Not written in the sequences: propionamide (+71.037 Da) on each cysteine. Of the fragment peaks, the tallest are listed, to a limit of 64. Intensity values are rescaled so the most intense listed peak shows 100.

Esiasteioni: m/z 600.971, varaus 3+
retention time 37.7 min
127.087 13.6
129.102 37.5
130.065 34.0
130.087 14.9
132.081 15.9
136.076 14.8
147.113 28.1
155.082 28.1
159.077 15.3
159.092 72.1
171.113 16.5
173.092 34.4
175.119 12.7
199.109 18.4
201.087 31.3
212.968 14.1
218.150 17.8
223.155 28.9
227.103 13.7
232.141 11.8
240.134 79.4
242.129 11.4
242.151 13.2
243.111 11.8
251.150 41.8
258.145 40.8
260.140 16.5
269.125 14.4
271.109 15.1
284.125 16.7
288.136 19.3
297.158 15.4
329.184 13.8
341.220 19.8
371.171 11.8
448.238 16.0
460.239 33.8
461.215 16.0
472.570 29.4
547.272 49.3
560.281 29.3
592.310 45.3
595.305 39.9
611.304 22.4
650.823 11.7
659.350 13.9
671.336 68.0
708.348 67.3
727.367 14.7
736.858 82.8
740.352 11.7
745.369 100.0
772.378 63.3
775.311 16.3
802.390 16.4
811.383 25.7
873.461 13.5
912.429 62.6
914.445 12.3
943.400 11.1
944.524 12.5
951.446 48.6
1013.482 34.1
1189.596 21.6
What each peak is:
129.10	y1-H2O
130.09	y1-NH3
147.11	y1
159.08	b2
173.09	y3-H2O²⁺
240.13	b3-H2O
258.15	b3
269.13	int GGGP
284.13	int GPE
329.18	b4
460.24	y4
595.31	y12²⁺
650.82	y13-H2O²⁺
671.34	y6
708.35	y14²⁺
736.86	y15²⁺
772.38	y16²⁺
1189.60	y12
Ranked matches:
  ASVAGPEGGGPLHPNPTDK (good, 90%)
Mods: none | Elemental formula: C77H121N23O27 | Theoretical neutral mass: 1799.8802 Da | Share of listed intensity explained: 38% | Cleavages seen: 8 of 18 | From protein: Breast cancer anti-estrogen resistance protein 1 (BCAR1, Q29RQ6) | Residues: 626-644 | Residues whose order the peaks leave open: A1-S2, P6-E7, G8-H13, P14-N15, P16-D18
Probable second peptide in the scan: WTTAEYTEAK [z=2] - y2 218.15, b2 288.14, y4 448.24, y5 611.30, y7 811.38, y8 912.43, y9 1013.48

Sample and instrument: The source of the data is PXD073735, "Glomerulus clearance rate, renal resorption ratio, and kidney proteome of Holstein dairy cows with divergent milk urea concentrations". The material is from Bos taurus. The proteins were cleaved with trypsin. Acquired on Q Exactive HF.